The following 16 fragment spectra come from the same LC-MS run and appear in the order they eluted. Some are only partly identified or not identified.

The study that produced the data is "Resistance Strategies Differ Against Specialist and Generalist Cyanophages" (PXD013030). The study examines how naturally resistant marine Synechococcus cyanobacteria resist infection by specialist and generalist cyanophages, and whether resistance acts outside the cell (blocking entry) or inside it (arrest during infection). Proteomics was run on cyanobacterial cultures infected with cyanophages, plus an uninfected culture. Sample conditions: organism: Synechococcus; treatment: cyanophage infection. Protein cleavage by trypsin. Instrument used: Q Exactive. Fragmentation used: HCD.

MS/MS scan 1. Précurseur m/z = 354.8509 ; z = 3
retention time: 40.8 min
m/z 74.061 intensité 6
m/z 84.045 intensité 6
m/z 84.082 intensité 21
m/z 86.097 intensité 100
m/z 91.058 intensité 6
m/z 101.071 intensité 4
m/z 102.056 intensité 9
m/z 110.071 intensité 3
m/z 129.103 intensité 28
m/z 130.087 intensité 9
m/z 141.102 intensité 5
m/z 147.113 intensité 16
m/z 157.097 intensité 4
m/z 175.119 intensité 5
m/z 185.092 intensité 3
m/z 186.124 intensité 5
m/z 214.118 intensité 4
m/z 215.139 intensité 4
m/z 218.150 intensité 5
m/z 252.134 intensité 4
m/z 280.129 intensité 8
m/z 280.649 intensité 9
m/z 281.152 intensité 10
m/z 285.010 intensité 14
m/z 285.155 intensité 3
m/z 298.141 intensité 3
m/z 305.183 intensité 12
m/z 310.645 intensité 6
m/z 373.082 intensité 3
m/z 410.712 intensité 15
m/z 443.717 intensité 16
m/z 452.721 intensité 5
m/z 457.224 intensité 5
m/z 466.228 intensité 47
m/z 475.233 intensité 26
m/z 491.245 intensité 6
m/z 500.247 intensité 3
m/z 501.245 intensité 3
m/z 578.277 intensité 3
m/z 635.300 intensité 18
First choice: IEK[+57.0215]GSGESAK (confidence 85%)
Assignments: 74.061: y1²⁺; 84.045: immonium E-H2O; 84.082: immonium K-NH3; 86.097: immonium L/I; 102.056: immonium E; 129.103: y1-H2O; 130.087: y1-NH3; 147.113: y1; 215.139: a2; 218.150: y2; 305.183: y3; 410.712: y8²⁺; 466.228: y9-H2O²⁺; 475.233: y9²⁺; 491.245: y5; 578.277: y6; 635.300: y7

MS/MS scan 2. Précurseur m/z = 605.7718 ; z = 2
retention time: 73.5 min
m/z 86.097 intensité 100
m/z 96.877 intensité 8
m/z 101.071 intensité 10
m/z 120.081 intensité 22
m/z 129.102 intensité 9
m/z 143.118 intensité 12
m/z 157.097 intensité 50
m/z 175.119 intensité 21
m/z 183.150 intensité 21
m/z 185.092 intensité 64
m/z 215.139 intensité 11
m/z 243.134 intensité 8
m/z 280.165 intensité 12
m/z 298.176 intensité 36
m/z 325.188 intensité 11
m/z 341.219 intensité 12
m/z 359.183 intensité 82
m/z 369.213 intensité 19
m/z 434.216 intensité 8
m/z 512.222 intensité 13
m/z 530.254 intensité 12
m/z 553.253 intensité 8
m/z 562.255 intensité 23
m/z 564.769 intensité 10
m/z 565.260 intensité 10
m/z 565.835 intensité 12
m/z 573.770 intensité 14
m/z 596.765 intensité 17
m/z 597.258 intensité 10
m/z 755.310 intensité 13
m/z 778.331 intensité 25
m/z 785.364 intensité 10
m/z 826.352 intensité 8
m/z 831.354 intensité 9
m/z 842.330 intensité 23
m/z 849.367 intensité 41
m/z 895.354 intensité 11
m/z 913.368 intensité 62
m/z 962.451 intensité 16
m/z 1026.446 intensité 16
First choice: SPIANM[+31.9898]MGW[+15.9949]R (confidence 75%); else SPIANM[+31.9898]M[+15.9949]GWR (confidence 10%)
The peaks do not settle the modification site.
Assignments for the first candidate: 86.097: immonium L/I; 157.097: a2; 175.119: y1; 185.092: b2; 280.165: b3-H2O; 298.176: b3; 341.219: a4; 359.183: y2-H2O; 369.213: b4; 434.216: y3; 562.255: y9²⁺; 565.260: y4; 596.765: p-H2O²⁺; 597.258: p-NH3²⁺; 842.330: y6; 913.368: y7; 1026.446: y8

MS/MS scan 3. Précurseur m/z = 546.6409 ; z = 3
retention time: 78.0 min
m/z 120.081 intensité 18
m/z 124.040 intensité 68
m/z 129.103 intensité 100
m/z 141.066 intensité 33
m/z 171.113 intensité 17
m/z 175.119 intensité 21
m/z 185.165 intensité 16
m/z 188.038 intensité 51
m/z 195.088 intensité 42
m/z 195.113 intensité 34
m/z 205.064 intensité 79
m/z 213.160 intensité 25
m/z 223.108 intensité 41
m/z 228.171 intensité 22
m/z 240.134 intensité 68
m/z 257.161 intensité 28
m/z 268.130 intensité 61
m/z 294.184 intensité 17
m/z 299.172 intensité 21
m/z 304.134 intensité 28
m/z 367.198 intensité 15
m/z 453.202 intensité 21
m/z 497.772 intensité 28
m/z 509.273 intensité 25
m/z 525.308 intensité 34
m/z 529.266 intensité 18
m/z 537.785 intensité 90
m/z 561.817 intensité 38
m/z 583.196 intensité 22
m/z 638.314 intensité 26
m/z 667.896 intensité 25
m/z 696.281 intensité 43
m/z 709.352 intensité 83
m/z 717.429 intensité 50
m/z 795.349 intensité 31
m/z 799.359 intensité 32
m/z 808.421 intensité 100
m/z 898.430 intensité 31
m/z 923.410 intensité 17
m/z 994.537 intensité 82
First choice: GM[+15.9949]VLVKPGSITPH[+57.0215]TK (confidence 35%)
Assignments: 129.103: y1-H2O; 141.066: b2-CH4SO; 205.064: b2; 240.134: b3-CH4SO; 304.134: b3; 497.772: y9²⁺; 525.308: p-CH4SO³⁺; 561.817: y10²⁺; 667.896: y12²⁺; 717.429: y13²⁺; 994.537: y9

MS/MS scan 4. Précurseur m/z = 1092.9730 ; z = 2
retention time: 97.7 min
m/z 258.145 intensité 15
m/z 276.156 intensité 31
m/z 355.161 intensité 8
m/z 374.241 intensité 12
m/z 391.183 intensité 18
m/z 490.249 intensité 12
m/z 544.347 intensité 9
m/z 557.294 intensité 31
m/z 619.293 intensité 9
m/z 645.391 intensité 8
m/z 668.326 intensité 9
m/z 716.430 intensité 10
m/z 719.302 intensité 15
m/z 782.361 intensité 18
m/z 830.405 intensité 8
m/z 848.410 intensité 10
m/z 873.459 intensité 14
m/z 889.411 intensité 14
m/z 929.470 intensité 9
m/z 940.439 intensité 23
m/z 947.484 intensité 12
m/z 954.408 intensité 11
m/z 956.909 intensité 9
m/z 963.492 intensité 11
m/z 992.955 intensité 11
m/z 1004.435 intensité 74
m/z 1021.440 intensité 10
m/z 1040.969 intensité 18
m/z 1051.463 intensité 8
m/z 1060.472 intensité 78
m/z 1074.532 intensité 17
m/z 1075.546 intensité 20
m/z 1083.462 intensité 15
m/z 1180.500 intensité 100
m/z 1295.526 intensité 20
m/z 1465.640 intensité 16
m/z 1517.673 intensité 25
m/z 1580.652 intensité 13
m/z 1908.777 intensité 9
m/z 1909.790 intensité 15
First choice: AAEM[+15.9949]GKDGIDPEGDYEVDEK picked at isotope +1 (confidence 99%)
Assignments: 258.145: y2-H2O; 276.156: y2; 355.161: b4-CH4SO; 391.183: y3; 490.249: y4; 619.293: y5; 719.302: b7; 782.361: y6; 889.411: b9; 940.439: b10-CH4SO; 954.408: y8; 956.909: y17²⁺; 1004.435: b10; 1021.440: y18²⁺; 1060.472: p-CH4SO²⁺; 1180.500: y10; 1295.526: y11; 1465.640: y13; 1580.652: y14; 1908.777: b18; 1909.790: b18 iso1

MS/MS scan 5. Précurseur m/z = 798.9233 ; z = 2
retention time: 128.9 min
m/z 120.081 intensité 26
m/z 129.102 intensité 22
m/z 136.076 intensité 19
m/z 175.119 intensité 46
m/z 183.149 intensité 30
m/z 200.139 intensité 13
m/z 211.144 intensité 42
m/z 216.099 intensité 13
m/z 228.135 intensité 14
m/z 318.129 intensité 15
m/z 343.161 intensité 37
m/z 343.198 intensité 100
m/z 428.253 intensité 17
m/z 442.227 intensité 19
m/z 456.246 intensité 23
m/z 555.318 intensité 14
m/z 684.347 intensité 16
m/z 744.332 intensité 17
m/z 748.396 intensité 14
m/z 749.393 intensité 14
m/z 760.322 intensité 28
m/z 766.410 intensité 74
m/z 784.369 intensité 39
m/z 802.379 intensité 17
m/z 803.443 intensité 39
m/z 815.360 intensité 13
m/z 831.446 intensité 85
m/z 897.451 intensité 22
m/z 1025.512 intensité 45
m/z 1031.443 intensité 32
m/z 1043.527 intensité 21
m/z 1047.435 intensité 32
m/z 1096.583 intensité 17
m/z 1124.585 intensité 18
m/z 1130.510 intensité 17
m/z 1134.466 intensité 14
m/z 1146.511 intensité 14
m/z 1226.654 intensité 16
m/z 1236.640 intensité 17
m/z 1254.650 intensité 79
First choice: RLP[+15.9949]EGYVPPAGTPLN (confidence 35%)
Assignments: 136.076: immonium Y; 228.135: y2-H2O; 343.198: y3; 748.396: y8-H2O; 766.410: y8; 1096.583: b10; 1226.654: a12; 1236.640: b12-H2O; 1254.650: b12

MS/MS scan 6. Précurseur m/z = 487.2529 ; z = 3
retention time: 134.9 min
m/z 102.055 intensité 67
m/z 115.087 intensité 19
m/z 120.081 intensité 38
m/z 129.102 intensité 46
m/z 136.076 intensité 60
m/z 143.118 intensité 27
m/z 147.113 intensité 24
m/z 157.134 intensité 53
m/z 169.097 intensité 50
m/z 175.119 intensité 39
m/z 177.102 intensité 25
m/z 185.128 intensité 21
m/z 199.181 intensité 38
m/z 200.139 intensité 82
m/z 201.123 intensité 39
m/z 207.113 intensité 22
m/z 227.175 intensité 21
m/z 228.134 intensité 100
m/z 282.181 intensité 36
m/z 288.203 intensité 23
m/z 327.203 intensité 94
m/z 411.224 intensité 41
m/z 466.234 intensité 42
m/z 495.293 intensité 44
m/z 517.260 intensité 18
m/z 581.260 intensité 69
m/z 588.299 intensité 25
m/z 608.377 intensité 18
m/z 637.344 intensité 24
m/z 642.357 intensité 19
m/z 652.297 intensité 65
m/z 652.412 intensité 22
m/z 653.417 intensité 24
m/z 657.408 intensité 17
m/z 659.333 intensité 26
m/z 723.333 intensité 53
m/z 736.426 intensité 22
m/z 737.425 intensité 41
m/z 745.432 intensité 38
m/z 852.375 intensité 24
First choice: [+57.0215]-GLVPAIEAADAM[+15.9949]TK (confidence 70%)
Assignments: 102.055: immonium E; 129.102: y1-H2O; 147.113: y1; 157.134: int AI-CO; 169.097: int PA; 185.128: int AI; 200.139: a2; 228.134: b2; 282.181: int PAI; 327.203: b3; 411.224: int PAIE; 466.234: y4; 495.293: b5; 517.260: y5-CH4SO; 581.260: y5; 588.299: y6-CH4SO; 608.377: b6; 652.297: y6; 659.333: y7-CH4SO; 723.333: y7; 737.425: b7; 852.375: y8

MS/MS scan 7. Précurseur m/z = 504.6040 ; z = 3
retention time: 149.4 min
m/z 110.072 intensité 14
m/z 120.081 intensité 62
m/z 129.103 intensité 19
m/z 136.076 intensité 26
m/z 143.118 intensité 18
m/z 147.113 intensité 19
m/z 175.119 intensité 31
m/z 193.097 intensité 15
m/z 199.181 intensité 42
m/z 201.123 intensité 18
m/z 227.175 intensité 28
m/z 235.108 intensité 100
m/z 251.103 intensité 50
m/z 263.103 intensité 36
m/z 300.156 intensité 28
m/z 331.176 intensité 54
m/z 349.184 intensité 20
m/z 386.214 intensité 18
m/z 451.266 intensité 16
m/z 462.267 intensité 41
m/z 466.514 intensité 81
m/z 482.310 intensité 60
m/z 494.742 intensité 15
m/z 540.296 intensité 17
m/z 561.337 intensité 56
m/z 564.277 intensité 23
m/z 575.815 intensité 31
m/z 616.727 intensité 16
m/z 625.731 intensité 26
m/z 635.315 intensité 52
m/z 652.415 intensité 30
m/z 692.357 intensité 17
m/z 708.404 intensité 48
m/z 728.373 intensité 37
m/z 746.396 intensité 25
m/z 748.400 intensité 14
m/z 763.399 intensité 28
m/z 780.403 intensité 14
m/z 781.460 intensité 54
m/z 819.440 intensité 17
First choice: DFVAGLAK[+57.0215]SDLYR (confidence 30%)
Assignments: 120.081: immonium F; 136.076: immonium Y; 175.119: y1; 235.108: a2; 263.103: b2; 451.266: y3; 540.296: y9²⁺; 575.815: y10²⁺; 635.315: y5-H2O

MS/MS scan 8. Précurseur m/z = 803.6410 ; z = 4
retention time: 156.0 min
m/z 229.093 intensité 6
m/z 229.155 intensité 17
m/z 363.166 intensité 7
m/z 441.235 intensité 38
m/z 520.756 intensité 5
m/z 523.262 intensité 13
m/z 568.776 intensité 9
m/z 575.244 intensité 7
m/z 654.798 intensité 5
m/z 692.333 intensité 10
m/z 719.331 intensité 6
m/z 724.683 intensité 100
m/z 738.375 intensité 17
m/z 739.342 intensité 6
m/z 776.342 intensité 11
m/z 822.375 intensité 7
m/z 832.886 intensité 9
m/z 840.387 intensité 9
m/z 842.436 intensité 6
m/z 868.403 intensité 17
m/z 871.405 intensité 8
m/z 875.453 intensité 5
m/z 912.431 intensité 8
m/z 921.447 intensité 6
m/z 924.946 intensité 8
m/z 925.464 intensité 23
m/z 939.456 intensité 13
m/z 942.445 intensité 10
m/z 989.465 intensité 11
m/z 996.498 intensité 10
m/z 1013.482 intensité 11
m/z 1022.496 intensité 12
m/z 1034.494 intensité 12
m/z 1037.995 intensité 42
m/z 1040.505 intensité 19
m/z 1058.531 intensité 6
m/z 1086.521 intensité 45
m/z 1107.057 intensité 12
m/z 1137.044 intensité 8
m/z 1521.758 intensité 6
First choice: YK[+57.0215]ENFTVTPPEIALNEGDDRINDGQYR (confidence 30%); else [+57.0215]-YKENFTVTPPEIALNEGDDRINDGQYR (confidence 30%); else YKE[+57.0215]NFTVTPPEIALNEGDDRINDGQYR (confidence 5%)
The peaks do not settle the modification site.
Assignments for the first candidate: 363.166: int NFT; 520.756: b8²⁺; 523.262: y4; 568.776: y9²⁺; 575.244: b4-NH3; 654.798: y11²⁺; 692.333: y18³⁺; 724.683: y19³⁺; 739.342: b5; 776.342: y13²⁺; 822.375: b6-H2O; 832.886: y14²⁺; 840.387: b6; 868.403: y15²⁺; 921.447: b7-H2O; 924.946: y16²⁺; 939.456: b7; 989.465: y17²⁺; 1022.496: b8-H2O; 1037.995: y18²⁺; 1040.505: b8; 1086.521: y19²⁺; 1137.044: y20²⁺

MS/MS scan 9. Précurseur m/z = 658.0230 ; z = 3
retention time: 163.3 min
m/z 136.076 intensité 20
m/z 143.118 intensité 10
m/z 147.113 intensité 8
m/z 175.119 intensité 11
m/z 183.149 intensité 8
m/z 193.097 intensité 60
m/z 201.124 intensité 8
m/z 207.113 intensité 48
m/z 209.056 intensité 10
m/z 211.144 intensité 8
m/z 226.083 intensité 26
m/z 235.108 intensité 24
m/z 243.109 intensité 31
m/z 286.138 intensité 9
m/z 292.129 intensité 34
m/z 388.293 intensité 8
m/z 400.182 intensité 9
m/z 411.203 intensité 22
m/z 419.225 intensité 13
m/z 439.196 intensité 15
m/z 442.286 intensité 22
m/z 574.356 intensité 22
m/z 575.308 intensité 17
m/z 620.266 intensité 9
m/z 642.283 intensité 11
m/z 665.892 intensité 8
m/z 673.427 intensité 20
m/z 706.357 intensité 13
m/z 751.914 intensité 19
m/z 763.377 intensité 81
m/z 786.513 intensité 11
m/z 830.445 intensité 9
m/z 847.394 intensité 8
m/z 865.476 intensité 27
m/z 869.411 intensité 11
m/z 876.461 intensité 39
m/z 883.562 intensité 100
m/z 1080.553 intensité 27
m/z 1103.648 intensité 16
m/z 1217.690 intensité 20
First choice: unknown

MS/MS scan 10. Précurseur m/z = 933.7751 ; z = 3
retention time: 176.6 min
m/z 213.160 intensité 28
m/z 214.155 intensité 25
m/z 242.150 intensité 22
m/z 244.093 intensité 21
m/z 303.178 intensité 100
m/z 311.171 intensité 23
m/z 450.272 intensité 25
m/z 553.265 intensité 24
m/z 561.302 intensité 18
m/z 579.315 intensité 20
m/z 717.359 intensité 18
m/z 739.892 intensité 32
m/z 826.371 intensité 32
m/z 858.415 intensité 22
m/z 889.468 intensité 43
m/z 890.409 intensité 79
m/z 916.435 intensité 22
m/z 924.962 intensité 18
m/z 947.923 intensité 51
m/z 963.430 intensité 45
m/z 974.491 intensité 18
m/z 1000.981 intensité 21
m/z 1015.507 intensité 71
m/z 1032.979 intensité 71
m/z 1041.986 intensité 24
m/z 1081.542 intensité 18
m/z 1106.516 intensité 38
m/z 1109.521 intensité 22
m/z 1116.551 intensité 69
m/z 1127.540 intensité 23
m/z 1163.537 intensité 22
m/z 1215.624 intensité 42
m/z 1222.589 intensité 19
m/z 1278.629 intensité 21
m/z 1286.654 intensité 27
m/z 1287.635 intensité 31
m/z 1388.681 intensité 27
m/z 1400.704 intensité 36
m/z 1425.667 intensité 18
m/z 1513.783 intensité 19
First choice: VLDQNFGLDW[+15.9949]GLM[+15.9949]TTIHSYTGDQR (confidence 35%)
Assignments: 213.160: b2; 244.093: int DQ; 303.178: y2; 553.265: b5-NH3; 717.359: b6; 826.371: y7; 890.409: y15-H2O²⁺; 947.923: y16-H2O²⁺; 963.430: y8; 1032.979: y18-H2O²⁺; 1041.986: y18²⁺; 1106.516: y19-H2O²⁺; 1163.537: y20-H2O²⁺

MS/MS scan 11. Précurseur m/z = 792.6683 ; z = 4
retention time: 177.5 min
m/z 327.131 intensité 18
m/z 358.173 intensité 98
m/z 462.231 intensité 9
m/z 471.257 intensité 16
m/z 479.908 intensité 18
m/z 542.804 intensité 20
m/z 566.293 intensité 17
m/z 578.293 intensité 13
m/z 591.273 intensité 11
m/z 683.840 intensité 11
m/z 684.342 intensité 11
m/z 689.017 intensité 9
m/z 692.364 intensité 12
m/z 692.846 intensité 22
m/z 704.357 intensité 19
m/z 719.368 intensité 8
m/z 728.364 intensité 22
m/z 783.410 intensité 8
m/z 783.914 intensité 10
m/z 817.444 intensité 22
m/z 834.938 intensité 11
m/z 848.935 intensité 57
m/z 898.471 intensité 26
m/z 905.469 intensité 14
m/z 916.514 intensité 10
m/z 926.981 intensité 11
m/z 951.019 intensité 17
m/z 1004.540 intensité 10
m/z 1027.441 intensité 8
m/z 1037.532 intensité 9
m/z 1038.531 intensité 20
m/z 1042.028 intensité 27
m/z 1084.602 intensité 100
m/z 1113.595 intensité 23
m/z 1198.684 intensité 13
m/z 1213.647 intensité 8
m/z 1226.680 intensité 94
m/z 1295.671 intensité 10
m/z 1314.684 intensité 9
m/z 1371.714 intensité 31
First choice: RTTERPEAVDAGTAQLVGTEPAVILEEASR picked at isotope +1 (confidence 90%)
Assignments: 358.173: int GTAQ; 462.231: y4; 542.804: y10²⁺; 566.293: b16³⁺; 578.293: b10²⁺; 591.273: y5; 683.840: b13-H2O²⁺; 684.342: b13-H2O²⁺ iso1; 692.846: b13²⁺; 704.357: y6; 728.364: b14²⁺; 817.444: y7; 848.935: b16²⁺; 898.471: b17²⁺; 916.514: y8; 926.981: b18²⁺; 1042.028: b20²⁺; 1084.602: y10; 1113.595: y22²⁺; 1213.647: y11; 1314.684: y12; 1371.714: y13

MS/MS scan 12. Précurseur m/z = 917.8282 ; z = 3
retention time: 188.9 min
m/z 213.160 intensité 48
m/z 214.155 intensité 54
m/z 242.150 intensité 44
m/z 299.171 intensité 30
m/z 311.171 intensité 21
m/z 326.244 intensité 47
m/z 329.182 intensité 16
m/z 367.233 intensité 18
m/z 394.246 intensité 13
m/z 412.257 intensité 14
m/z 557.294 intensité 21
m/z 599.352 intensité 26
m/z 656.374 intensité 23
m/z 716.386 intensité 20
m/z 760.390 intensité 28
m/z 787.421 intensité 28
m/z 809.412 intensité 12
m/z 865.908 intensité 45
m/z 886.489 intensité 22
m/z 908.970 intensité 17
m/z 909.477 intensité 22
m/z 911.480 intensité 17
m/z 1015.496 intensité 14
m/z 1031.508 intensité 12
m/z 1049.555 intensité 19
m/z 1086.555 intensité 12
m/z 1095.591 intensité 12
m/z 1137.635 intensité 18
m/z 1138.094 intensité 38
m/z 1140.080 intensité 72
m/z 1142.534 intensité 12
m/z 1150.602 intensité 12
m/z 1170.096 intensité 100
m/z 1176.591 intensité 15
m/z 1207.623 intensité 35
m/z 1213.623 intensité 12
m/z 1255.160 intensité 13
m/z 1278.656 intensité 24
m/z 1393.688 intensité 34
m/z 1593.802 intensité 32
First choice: LVLFPGLSADSAEK[+57.0215]EPGGDLVPANAVK (confidence 20%); else LVLFPGLSADSAEKE[+57.0215]PGGDLVPANAVK (confidence 5%); else LVLFPGLSAD[+57.0215]SAEKEPGGDLVPANAVK (confidence 5%); else LVLFPGLSADSAE[+57.0215]KEPGGDLVPANAVK (confidence 5%)
The peaks do not settle the modification site.
Assignments for the first candidate: 213.160: b2; 326.244: b3; 329.182: int GLSA; 599.352: y6; 809.412: y24³⁺; 1137.635: y12; 1140.080: y23²⁺; 1213.623: y24²⁺

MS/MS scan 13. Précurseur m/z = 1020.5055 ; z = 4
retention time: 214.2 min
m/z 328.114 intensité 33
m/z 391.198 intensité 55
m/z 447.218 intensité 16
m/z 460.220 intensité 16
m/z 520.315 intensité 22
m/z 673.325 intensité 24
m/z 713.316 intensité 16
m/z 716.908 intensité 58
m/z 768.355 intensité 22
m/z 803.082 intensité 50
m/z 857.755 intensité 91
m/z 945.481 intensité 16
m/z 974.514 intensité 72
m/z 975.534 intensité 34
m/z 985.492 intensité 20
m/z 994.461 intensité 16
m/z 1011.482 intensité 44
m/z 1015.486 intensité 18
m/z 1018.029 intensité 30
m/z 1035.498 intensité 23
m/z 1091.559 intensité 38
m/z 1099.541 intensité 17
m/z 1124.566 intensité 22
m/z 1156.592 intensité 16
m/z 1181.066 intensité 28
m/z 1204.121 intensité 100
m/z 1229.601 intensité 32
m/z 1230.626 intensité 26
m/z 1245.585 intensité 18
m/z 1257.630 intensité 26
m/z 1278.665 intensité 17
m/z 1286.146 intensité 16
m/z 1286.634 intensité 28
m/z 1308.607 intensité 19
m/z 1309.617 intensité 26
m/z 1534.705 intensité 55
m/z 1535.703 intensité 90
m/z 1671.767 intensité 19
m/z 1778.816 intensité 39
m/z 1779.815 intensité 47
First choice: ALEGAQQASAFGNPDDVPQFSPMATDPLPQLDRPLMPR picked at isotope +1 (confidence 60%)
Assignments: 328.114: int PDD; 460.220: int PQFS; 716.908: y12²⁺; 803.082: y21³⁺; 974.514: y17²⁺; 1018.029: y18²⁺; 1091.559: y19²⁺; 1204.121: y21²⁺; 1245.585: b13; 1671.767: b17

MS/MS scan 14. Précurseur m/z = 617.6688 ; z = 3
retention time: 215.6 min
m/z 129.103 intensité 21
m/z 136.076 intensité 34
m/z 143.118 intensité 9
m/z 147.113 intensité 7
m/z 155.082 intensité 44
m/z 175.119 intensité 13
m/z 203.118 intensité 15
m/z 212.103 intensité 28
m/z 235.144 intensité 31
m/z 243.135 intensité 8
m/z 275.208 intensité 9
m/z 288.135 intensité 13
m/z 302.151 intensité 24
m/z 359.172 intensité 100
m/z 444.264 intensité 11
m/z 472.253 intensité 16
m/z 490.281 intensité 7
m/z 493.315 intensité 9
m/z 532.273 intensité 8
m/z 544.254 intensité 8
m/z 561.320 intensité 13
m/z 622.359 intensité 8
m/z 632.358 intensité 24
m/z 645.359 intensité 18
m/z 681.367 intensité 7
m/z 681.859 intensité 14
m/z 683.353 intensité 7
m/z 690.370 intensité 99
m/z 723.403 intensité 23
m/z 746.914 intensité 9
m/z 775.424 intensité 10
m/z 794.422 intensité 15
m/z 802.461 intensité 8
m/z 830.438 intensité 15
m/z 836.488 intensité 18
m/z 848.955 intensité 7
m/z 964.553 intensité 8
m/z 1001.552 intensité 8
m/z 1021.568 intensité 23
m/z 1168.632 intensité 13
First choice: [+26.0157]-AGFGLPNFGQLTEAFKK (confidence 90%)
Assignments: 129.103: y1-H2O; 147.113: y1; 155.082: b2; 212.103: int PN; 275.208: y2; 302.151: b3; 359.172: b4; 444.264: a5; 472.253: b5; 493.315: y4; 544.254: int PNFGQ; 622.359: y5; 681.367: y12-H2O²⁺; 681.859: y12-NH3²⁺; 683.353: b7; 690.370: y12²⁺; 723.403: y6; 746.914: y13²⁺; 775.424: y14²⁺; 836.488: y7; 848.955: y15²⁺; 964.553: y8; 1021.568: y9; 1168.632: y10

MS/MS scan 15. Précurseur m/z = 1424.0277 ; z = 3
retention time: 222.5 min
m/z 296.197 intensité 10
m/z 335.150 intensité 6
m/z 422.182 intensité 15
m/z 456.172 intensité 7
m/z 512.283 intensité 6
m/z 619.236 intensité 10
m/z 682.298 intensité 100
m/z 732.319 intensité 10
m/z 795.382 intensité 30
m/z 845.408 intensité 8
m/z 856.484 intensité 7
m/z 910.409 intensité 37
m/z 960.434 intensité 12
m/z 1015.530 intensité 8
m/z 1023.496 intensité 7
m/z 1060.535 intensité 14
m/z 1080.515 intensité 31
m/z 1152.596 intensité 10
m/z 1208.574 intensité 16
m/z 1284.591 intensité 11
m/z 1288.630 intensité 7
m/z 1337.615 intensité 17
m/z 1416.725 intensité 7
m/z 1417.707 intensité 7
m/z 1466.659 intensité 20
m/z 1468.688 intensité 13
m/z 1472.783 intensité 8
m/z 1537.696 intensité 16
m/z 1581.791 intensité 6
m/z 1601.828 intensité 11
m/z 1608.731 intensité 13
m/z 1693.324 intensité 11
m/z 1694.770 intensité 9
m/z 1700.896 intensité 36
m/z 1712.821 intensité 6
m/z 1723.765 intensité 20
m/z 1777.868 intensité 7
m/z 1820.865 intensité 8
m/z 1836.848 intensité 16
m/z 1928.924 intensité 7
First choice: VTLVSESEGLN[+0.9840]KTIEVPDDQYILDAAEEQGIDLPYSC[+57.0215]R picked at isotope +2 (confidence 90%)
Assignments: 296.197: b3-H2O; 335.150: y2; 422.182: y3; 456.172: int PDDQ; 619.236: int PDDQY; 682.298: y5; 732.319: int PDDQYI; 795.382: y6; 910.409: y7; 1015.530: b10; 1023.496: y8; 1080.515: y9; 1208.574: y10; 1284.591: y22²⁺; 1337.615: y11; 1466.659: y12; 1472.783: b14; 1537.696: y13; 1601.828: b15; 1608.731: y14; 1700.896: b16; 1723.765: y15; 1836.848: y16

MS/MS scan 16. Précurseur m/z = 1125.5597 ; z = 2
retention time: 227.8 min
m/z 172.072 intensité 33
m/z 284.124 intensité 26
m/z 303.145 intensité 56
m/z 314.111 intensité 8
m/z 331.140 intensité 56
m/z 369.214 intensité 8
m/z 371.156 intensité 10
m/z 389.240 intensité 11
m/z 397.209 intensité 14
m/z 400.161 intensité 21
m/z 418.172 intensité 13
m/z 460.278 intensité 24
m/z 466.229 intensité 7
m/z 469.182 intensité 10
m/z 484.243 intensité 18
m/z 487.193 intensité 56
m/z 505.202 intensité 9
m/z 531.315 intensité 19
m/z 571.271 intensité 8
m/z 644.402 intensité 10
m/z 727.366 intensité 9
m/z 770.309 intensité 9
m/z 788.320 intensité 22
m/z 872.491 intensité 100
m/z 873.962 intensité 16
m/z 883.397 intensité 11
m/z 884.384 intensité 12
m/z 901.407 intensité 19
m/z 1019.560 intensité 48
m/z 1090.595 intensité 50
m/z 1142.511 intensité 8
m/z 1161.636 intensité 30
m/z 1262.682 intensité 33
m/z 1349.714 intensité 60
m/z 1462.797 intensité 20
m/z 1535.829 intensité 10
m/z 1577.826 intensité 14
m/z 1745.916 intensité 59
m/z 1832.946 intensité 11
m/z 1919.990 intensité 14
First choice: [+57.0215]-SWSSPADLSTAAFPMLAALEK (confidence 30%)
Assignments: 284.124: int PAD; 303.145: a2; 331.140: b2; 371.156: int SPAD; 389.240: y3; 397.209: int PADL; 400.161: b3-H2O; 418.172: b3; 460.278: y4; 484.243: int PADLS; 487.193: b4-H2O; 505.202: b4; 531.315: y5; 644.402: y6; 770.309: b7-H2O; 788.320: b7; 872.491: y8; 883.397: b8-H2O; 901.407: b8; 1019.560: y9; 1090.595: y10; 1142.511: b11-H2O; 1161.636: y11; 1262.682: y12; 1349.714: y13; 1462.797: y14; 1577.826: y15; 1745.916: y17; 1832.946: y18; 1919.990: y19